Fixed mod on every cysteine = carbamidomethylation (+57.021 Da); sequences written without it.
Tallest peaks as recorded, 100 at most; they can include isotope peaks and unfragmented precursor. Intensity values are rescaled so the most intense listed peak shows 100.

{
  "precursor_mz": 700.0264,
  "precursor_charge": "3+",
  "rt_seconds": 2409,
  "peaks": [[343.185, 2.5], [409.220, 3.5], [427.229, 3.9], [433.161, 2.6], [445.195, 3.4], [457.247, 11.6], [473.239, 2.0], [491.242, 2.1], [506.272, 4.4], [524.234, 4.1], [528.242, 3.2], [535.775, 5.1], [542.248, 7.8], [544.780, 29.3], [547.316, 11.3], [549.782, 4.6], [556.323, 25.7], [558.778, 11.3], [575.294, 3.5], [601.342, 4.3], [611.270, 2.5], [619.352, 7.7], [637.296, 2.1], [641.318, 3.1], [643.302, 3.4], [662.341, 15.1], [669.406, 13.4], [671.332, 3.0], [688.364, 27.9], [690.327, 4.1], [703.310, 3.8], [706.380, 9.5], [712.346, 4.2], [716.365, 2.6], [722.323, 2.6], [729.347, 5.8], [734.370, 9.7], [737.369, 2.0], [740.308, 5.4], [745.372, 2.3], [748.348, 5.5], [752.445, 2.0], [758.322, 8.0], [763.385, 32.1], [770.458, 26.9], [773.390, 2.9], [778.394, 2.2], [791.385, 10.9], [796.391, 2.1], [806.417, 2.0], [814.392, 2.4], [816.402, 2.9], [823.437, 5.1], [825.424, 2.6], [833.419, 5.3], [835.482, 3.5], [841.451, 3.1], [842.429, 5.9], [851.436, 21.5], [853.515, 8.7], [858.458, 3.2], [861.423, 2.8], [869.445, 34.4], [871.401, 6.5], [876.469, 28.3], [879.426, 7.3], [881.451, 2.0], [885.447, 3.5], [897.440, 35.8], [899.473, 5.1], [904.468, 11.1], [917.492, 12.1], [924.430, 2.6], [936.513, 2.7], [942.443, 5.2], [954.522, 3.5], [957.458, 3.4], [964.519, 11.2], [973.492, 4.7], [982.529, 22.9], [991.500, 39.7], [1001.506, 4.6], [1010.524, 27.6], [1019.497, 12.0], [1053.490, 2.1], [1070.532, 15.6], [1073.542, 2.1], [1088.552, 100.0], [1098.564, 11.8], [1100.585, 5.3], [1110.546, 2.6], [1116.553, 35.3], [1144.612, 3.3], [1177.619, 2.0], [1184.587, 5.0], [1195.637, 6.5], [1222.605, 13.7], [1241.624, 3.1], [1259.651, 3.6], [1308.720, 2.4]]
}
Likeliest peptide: KFETLS(+27.99)YLPDLTDSELAK
Confidence: 80%
Measured neutral mass: 2097.057 Da
Fragment matches: {"547.316": "y5", "662.341": "y6", "763.385": "y7", "876.469": "y8", "991.500": "y9", "1088.552": "y10", "544.780": "y10^2+", "619.352": "b5", "734.370": "b6", "897.440": "b7", "1010.524": "b8", "1222.605": "b10", "745.372": "y7-18", "858.458": "y8-18", "973.492": "y9-18", "1070.532": "y10-18", "535.775": "y10-18^2+", "601.342": "b5-18", "716.365": "b6-18", "879.426": "b7-18", "706.380": "a6", "869.445": "a7", "982.529": "a8", "433.161": "internal-TDSE", "445.195": "internal-DLTD", "542.248": "internal-PDLTD"}

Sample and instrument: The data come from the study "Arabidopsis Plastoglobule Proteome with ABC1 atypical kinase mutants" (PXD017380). In terms of species, the sample is from Arabidopsis thaliana. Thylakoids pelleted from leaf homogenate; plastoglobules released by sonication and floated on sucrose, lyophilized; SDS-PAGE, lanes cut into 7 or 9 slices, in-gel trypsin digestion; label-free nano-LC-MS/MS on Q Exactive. Sample details: strain: Col-0; time: 2.5 weeks growth; medium: soil, 16 hour photoperiod. The peptides come from proteins digested with trypsin. The data come from Q Exactive.